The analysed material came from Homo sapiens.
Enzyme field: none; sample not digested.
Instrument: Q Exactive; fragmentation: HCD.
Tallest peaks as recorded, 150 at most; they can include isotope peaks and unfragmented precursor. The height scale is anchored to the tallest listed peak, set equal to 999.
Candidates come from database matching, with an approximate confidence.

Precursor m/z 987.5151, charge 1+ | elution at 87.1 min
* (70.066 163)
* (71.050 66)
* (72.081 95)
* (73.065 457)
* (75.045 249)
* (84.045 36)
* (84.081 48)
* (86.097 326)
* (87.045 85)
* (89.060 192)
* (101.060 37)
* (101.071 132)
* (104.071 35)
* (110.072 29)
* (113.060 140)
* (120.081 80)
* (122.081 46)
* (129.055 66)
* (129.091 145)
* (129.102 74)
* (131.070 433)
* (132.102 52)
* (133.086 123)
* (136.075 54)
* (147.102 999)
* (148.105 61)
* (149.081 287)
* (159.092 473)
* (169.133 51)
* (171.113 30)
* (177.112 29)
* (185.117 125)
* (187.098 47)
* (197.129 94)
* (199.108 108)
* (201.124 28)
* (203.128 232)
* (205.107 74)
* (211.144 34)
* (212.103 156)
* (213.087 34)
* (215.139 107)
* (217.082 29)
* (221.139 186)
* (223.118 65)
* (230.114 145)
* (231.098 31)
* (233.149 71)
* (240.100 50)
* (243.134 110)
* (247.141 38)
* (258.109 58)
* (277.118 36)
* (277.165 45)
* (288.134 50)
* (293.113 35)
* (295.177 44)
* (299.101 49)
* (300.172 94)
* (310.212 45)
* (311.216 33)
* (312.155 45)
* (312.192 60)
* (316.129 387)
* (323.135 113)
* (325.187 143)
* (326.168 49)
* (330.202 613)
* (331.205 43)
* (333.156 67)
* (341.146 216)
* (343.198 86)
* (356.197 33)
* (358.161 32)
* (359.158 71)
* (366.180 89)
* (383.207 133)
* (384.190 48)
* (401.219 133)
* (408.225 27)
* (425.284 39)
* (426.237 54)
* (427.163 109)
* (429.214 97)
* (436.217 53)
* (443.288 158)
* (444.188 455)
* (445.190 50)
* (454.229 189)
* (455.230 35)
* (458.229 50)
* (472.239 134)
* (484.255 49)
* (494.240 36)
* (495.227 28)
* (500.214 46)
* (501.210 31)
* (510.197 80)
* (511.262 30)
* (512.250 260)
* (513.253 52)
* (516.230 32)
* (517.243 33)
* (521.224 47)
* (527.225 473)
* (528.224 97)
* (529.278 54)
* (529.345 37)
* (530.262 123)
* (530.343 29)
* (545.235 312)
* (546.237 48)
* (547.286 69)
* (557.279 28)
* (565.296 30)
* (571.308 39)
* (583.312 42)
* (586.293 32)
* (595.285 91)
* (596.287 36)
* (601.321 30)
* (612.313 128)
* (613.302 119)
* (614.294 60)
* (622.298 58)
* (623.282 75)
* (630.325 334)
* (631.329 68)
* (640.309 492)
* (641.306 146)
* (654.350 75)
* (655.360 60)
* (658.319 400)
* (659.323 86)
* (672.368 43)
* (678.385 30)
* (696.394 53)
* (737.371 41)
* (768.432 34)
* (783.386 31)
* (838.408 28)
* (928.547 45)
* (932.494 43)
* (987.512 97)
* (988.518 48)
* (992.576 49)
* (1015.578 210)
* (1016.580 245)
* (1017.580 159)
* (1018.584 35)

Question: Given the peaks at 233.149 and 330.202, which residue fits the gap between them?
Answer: Measured gap 97.053 versus residue mass 97.053: a match to proline (P).

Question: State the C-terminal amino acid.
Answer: Residue: leucine or isoleucine (L/I).

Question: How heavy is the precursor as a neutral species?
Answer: From (m/z − 1.00728) × 1 we get 986.508 Da.

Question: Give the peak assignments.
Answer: 132.10 [y1], 233.15 [y2], 330.20 [y3], 443.29 [y4], 316.13 [b2], 444.19 [b3], 545.24 [b4], 658.32 [b5], 215.14 [y2-H2O], 312.19 [y3-H2O], 527.23 [b4-H2O], 640.31 [b5-H2O], 838.41 [b7-H2O], 288.13 [a2], 517.24 [a4], 630.33 [a5], 987.51 [precursor], 325.19 [QTL-H2O internal], 341.15 [EQT-H2O internal], 343.20 [QTL internal], 359.16 [EQT internal], 472.24 [EQTL internal], 70.07 [imm P], 84.05 [imm E-H2O], 86.10 [imm L/I], 101.07 [imm Q], 159.09 [imm W], 331.21 [y3 iso1], 445.19 [b3 iso1], 528.22 [b4-H2O iso1], 546.24 [b4 iso1], 631.33 [a5 iso1], 659.32 [b5 iso1], 988.52 [precursor iso1]

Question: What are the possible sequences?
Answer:
#1 WEQTLPTL	very strong, 99%

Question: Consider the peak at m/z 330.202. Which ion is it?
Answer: The annotation at m/z 330.202 is y3, which stands for the last 3 residues (PTL), charge 1+.